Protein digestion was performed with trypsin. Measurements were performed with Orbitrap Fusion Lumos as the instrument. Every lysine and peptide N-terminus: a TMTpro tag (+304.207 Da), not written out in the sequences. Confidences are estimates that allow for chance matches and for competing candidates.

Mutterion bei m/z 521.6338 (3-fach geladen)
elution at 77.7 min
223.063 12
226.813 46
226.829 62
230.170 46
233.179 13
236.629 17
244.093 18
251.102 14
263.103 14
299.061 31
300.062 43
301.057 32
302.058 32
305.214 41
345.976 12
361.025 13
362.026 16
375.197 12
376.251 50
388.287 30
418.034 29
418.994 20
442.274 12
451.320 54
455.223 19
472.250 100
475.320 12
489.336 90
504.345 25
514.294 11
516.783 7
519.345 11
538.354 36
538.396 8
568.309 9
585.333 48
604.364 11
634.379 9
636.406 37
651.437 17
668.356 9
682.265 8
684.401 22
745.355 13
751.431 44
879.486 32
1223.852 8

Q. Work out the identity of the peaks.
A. 472.250 y4 | 489.336 b2 | 376.251 b1 | 585.333 y5 | 751.431 b4 | 305.214 cleaved tag | 636.406 b3 | 879.486 b5 | 684.401 y6 | 455.223 y4-NH3 | 236.629 y4(2+) | 375.197 y3 | 568.309 y5-NH3

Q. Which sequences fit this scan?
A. ALFDQVLPAER, 99%

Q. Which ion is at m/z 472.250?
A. The peak at m/z 472.250 comes from y4, that is, the last 4 residues (PAER), charge 1+.

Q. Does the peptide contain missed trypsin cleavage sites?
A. No.